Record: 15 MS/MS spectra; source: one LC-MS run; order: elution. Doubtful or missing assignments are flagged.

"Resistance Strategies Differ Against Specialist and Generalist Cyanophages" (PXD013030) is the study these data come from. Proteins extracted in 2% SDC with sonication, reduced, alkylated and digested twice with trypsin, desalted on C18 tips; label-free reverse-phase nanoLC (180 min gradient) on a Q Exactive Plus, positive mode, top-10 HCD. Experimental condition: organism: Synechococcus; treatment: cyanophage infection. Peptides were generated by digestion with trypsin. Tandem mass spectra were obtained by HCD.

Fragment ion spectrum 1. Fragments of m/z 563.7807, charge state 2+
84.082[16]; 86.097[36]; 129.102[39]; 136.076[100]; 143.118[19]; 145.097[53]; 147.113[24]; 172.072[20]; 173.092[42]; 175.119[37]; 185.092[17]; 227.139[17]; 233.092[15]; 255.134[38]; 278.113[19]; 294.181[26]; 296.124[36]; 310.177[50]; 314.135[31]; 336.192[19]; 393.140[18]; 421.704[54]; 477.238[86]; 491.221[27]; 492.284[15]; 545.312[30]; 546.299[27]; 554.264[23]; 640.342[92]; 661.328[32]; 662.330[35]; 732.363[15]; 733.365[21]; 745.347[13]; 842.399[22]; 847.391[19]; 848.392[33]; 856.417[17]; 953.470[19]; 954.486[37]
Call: ATPSEPSPPSR selected as M+1
Confidence in the match: 65%
Competing matches: another sequence or form [35%]
Marked peaks: y1 +R = 175.119; y6 = 640.342; y8 +SE = 856.417; y9 +P = 953.470; y9(2+) = 477.238; b2 +AT = 173.092; a2 = 145.097; internal PSE-H2O = 296.124; internal PSE = 314.135

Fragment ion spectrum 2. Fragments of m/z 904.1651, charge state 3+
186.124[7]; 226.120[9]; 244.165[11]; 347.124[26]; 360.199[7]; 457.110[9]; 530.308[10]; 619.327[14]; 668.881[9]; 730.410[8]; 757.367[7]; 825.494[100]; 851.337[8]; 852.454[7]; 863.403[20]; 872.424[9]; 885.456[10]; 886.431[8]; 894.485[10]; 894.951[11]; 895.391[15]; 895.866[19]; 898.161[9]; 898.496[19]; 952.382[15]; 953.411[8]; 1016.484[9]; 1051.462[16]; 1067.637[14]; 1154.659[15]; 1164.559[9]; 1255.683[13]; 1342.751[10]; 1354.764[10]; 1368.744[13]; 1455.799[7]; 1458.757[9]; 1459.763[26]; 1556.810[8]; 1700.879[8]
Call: LLVERPEDTTTLSTSGK[+57.0215]PVVAVGQR
Confidence in the match: 40%
Competing matches: another sequence or form [60%]
Marked peaks: y3 +GQR = 360.199; y5 +AV = 530.308; y8 +PVV = 825.494; y10 +GK[+57.0215] = 1067.637; y11 +S = 1154.659; y13 +ST = 1342.751; b12 = 1368.744; b14 +ST = 1556.810; b16 +SG = 1700.879; b11-H2O(2+) = 619.327; precursor-H2O(3+) = 898.161; precursor-NH3(3+) = 898.496

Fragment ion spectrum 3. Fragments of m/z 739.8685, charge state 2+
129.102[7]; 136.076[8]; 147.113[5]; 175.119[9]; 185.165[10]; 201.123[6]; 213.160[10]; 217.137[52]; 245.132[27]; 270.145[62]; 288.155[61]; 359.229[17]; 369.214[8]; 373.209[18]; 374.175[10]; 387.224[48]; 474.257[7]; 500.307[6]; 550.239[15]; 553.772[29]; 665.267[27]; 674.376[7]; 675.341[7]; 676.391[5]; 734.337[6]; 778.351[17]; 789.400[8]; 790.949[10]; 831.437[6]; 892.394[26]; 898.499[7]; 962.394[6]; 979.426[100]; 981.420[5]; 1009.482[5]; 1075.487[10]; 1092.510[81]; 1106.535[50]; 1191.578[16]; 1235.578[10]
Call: SSLVISNLDNTC[+57.0215]R
Confidence in the match: 99%
Competing matches: none
Bond coverage: 8 of 12
Marked peaks: y1 +R = 175.119; y4 +NTC[+57.0215] = 550.239; y5 +D = 665.267; y6 +L = 778.351; y7 +N = 892.394; y8 +S = 979.426; y9 +I = 1092.510; y10 +V = 1191.578; b3 +SSL = 288.155; b4 +V = 387.224; b5 +I = 500.307; y8-NH3 = 962.394; y9-NH3 = 1075.487; b3-H2O = 270.145; b4-H2O = 369.214; a4 = 359.229; internal LV-CO = 185.165; internal SL = 201.123; internal LV = 213.160

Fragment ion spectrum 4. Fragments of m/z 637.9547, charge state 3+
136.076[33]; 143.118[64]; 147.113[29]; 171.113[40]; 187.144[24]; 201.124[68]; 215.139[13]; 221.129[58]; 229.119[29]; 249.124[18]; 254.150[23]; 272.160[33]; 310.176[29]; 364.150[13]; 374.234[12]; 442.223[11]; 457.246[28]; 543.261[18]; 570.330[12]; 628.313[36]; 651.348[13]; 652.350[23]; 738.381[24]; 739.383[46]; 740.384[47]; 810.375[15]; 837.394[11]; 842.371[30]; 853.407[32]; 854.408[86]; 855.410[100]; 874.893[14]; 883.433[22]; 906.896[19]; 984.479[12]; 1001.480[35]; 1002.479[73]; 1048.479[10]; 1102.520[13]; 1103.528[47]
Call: VEDDYNKM[+31.9898]WEIFYK
Confidence in the match: 55%
Competing matches: VEDDYNKMW[+31.9898]EIFYK [35%]
Marked peaks for the leading candidate: y1 +K = 147.113; y2 +Y = 310.176; y3 +F = 457.246; y4 +I = 570.330; y7 +M[+31.9898]WE = 1048.479; y12(2+) = 842.371; y13(2+) +E = 906.896; b2 +VE = 229.119; a2 = 201.124; imm(Y) = 136.076

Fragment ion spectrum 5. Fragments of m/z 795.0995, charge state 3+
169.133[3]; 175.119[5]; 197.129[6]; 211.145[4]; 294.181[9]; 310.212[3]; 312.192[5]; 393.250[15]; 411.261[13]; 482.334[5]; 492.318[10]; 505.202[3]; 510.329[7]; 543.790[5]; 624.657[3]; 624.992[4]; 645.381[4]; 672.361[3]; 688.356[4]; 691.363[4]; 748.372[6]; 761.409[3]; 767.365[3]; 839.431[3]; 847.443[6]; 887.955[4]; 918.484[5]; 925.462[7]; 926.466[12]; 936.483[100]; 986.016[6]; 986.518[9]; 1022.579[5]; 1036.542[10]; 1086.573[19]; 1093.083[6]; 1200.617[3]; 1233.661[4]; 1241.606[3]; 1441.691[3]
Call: VPLTVPGSTSASPSIQVDSNLRR selected as M+2
Confidence in the match: 90%
Competing matches: none
Bond coverage: 8 of 22
Marked peaks: y1 +R = 175.119; y5 = 645.381; y17(2+) = 887.955; y18(2+) +P = 936.483; y19(2+) +V = 986.016; y20(2+) +T = 1036.542; y20(3+) = 691.363; y21(2+) +L = 1093.083; y22(3+) +P = 761.409; b2 +VP = 197.129; b3 +L = 310.212; b4 +T = 411.261; b5 +V = 510.329; b4-H2O = 393.250; b5-H2O = 492.318; a2 = 169.133; a5 = 482.334; internal PL = 211.145; internal PLT-H2O = 294.181; internal PLT = 312.192; y19(2+)+i = 986.518

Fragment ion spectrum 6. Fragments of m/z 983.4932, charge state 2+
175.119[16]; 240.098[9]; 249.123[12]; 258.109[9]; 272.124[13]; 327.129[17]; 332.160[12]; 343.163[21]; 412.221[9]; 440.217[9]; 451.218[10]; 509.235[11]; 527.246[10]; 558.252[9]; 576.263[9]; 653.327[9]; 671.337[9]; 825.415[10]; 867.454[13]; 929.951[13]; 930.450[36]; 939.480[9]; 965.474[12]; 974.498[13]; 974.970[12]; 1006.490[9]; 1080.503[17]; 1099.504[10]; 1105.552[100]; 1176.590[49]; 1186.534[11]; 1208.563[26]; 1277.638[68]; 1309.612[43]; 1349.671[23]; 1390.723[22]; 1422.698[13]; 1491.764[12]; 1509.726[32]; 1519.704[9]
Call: STTANTLTAPYNDLE[+57.0215]AVK
Confidence in the match: 20%
Competing matches: STTANTLTAPYND[+57.0215]LEAVK [15%]; another sequence or form [65%]
Marked peaks for the leading candidate: y9 = 1105.552; y10 +A = 1176.590; y11 +T = 1277.638; y12 +L = 1390.723; y13 +T = 1491.764; b6 = 576.263; b3-H2O = 272.124; b4-H2O = 343.163; b6-H2O = 558.252; b7-H2O = 671.337; precursor-NH3(2+) = 974.970; internal E[+57.0215]A-H2O = 240.098; internal E[+57.0215]A = 258.109; internal APY = 332.160

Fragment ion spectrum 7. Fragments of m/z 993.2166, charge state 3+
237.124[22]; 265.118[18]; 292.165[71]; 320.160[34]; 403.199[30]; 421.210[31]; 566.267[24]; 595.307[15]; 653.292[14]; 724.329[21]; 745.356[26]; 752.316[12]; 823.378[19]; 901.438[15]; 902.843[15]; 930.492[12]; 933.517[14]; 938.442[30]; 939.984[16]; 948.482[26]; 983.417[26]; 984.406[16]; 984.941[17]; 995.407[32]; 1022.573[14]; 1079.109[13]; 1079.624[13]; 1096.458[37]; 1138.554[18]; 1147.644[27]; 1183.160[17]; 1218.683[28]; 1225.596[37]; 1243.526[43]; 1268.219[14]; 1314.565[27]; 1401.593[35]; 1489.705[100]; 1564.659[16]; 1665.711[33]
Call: VGDGLVAAHIIARPHQEVEPALIVSGATR selected as M+1
Confidence in the match: 90%
Competing matches: none
Bond coverage: 6 of 28
Marked peaks: y19(2+) = 1022.573; y20(2+) +I = 1079.109; y21(2+) +H = 1147.644; y22(2+) +A = 1183.160; y23(2+) +A = 1218.683; y24(2+) +V = 1268.219; b10 = 933.517; y5-H2O(2+) = 237.124

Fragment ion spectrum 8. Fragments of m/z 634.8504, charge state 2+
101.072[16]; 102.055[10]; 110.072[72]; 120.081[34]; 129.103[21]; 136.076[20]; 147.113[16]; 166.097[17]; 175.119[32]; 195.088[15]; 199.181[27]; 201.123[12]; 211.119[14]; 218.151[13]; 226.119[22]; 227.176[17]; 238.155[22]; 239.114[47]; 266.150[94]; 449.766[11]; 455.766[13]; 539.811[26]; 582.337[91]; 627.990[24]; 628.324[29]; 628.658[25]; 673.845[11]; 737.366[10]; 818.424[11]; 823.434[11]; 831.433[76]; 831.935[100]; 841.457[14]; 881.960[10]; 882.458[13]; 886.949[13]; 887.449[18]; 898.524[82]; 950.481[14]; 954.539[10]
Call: NAQLSAVFYVR selected as M+1
Confidence in the match: 40%
Competing matches: another sequence or form [60%]
Marked peaks: y1 +R = 175.119; y7 = 841.457; y8 +L = 954.539; b8 = 831.433; y7-H2O = 823.434; imm(Q) = 101.072; imm(F) = 120.081; imm(Y) = 136.076

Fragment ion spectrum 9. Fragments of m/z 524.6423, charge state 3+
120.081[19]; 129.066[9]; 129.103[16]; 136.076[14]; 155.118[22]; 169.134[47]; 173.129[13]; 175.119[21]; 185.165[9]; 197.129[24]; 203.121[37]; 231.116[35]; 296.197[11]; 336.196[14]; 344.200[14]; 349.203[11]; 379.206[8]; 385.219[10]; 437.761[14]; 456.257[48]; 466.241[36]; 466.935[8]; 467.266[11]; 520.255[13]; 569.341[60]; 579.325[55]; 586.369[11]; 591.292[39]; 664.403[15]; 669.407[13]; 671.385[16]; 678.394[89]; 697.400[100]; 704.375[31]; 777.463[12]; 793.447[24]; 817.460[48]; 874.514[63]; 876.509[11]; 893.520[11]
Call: RLDALQPVVISFGR selected as M+1
Confidence in the match: 99%
Competing matches: none
Bond coverage: 10 of 13
Marked peaks: y1 +R = 175.119; y3 +FG = 379.206; y4 +S = 466.241; y5 +I = 579.325; y6 +V = 678.394; y7 +V = 777.463; y8 +P = 874.514; y8(2+) = 437.761; b3 +RLD = 385.219; b4 +A = 456.257; b5 +L = 569.341; b6 +Q = 697.400; b6(2+) = 349.203; b8 +PV = 893.520; a6 = 669.407; internal PV-CO = 169.134; internal PV = 197.129; internal PVV = 296.197; imm(F) = 120.081

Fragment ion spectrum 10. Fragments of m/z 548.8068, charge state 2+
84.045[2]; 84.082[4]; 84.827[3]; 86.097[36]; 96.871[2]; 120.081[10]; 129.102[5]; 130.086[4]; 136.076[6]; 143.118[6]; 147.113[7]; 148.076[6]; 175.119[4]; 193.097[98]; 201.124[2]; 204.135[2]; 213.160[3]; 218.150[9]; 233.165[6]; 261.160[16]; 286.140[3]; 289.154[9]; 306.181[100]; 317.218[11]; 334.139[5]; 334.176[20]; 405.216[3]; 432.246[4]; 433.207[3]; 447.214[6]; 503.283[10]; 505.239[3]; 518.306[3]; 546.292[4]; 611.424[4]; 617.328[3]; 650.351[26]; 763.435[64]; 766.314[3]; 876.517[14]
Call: [+57.0215]-YLLFADVAK
Confidence in the match: 85%
Competing matches: another sequence or form [15%]
Bond coverage: 8 of 8
Marked peaks: y1 +K = 147.113; y2 +A = 218.150; y3 +V = 317.218; y4 +D = 432.246; y5 +A = 503.283; y6 +F = 650.351; y7 +L = 763.435; y8 +L = 876.517; b2 +[+57.0215]-YL = 334.176; y1-H2O = 129.102; y1-NH3 = 130.086; y2-NH3 = 201.124; a1 = 193.097; a2 = 306.181; internal LF-CO = 233.165; internal LF = 261.160; internal ADV = 286.140; internal FAD = 334.139; internal FADV = 433.207; imm(K-NH3) = 84.082; imm(L/I) = 86.097; imm(F) = 120.081; imm(Y) = 136.076

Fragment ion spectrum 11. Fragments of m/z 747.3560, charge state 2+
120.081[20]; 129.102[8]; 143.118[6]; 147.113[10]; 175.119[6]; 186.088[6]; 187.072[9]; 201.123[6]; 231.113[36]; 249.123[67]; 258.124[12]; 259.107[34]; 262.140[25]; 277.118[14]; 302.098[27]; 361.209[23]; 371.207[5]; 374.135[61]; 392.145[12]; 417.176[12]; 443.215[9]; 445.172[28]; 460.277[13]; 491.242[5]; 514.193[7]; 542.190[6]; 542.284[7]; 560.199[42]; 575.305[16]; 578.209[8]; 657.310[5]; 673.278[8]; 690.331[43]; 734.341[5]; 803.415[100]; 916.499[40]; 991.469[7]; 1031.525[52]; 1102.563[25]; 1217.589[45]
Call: AWLMGDIVDGVC[+57.0215]R selected as M+2
Confidence in the match: 25%
Competing matches: LDSM[+15.9949]QTDIQAIDK [10%]; another sequence or form [65%]
Marked peaks for the leading candidate: y1 +R = 175.119; y4 +GVC[+57.0215] = 491.242; b2 +AW = 258.124; b3 +L = 371.207; y11-NH3 = 1217.589

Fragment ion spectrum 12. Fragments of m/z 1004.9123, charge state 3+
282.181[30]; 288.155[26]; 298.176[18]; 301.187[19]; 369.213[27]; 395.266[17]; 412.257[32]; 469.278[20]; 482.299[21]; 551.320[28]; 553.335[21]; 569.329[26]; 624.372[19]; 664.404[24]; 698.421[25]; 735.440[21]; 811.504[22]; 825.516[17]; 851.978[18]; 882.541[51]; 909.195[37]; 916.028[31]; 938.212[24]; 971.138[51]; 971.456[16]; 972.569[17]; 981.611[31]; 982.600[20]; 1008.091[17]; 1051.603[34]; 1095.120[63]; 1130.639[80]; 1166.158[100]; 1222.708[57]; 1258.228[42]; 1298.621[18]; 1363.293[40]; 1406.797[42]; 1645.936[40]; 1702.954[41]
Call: TVSPLALAASSAIKPVTFNYVALTKPAPK[+57.0215]
Confidence in the match: 35%
Competing matches: TVSPLALAASSAIKPVTFNYVALTK[+57.0215]PAPK [30%]; another sequence or form [35%]
Marked peaks for the leading candidate: y2 +PK[+57.0215] = 301.187; y4 +PA = 469.278; y6 +TK = 698.421; y7 +L = 811.504; y8 +A = 882.541; y9 +V = 981.611; y15 = 1702.954; y15(2+) = 851.978; y16(2+) +K = 916.028; y17(2+) +I = 972.569; y18(2+) +A = 1008.091; y19(2+) +S = 1051.603; y20(2+) +S = 1095.120; y21(2+) +A = 1130.639; y22(2+) +A = 1166.158; y23(2+) +L = 1222.708; y24(2+) +A = 1258.228; y26(2+) +PL = 1363.293; y26(3+) = 909.195; y27(2+) +S = 1406.797; b3 +TVS = 288.155; b6 +PLA = 569.329; y9-H2O(2+) = 482.299; b6-H2O = 551.320; b7-H2O = 664.404; b8-H2O = 735.440; internal PLA = 282.181; internal SPL = 298.176; internal SPLA = 369.213; internal PLAL = 395.266

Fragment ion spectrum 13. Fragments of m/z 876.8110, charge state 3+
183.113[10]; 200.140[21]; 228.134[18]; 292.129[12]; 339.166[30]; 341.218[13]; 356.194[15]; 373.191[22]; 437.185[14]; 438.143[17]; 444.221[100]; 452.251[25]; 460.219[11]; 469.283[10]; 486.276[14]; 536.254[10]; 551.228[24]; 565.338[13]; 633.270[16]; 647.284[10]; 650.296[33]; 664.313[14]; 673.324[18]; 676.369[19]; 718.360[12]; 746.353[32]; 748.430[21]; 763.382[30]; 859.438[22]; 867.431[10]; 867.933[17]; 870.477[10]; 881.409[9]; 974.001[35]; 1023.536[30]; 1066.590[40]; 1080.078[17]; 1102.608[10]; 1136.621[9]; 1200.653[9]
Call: QVQLLVGSQEGTAHLPLAILDPGDR selected as M+1
Confidence in the match: 90%
Competing matches: none
Bond coverage: 7 of 24
Marked peaks: y4 = 444.221; y10 = 1066.590; y19(2+) = 974.001; y20(2+) +V = 1023.536; y21(2+) +L = 1080.078; y22(2+) +L = 1136.621; y23(2+) +Q = 1200.653; b2 +QV = 228.134; b3 +Q = 356.194; b4 +L = 469.283; b3-NH3 = 339.166; b4-NH3 = 452.251; b5-NH3 = 565.338; a2 = 200.140; precursor-H2O(3+) = 870.477; internal VQL = 341.218

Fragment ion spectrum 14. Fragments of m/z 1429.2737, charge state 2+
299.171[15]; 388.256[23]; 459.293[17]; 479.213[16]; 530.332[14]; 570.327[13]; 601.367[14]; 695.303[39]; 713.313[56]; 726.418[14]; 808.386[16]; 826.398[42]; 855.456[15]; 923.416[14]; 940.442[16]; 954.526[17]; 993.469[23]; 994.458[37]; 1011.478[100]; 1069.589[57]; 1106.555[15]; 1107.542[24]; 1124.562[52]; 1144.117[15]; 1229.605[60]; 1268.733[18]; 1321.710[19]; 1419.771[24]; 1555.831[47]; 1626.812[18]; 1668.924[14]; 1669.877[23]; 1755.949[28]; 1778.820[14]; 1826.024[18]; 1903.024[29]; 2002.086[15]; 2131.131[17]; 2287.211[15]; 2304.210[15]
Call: TLGGQIGVEVFSLGTEAKPEEIAAAGLAK selected as M+1
Confidence in the match: 99%
Competing matches: none
Bond coverage: 14 of 28
Marked peaks: y4 = 388.256; y5 +A = 459.293; y6 +A = 530.332; y7 +A = 601.367; y11 = 1069.589; y13 +AK = 1268.733; y16 +GTE = 1555.831; y17 +L = 1668.924; y18 +S = 1755.949; y19 +F = 1903.024; y20 +V = 2002.086; y21 +E = 2131.131; y23 +GV = 2287.211; y23(2+) = 1144.117; y27(2+) = 1321.710; b6 = 570.327; b8 +GV = 726.418; b9 +E = 855.456; b10 +V = 954.526; precursor-H2O(2+) = 1419.771; internal GQI = 299.171

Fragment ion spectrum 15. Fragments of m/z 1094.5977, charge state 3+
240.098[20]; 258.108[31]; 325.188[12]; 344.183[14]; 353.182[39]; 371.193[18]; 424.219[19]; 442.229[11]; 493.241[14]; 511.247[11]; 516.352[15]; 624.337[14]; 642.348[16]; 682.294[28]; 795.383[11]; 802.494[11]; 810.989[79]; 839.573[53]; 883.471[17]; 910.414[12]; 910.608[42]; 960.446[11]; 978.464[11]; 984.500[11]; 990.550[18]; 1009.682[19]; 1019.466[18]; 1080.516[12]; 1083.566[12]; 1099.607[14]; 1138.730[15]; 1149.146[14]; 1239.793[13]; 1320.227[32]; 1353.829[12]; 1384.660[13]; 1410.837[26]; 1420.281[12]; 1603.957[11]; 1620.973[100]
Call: unidentified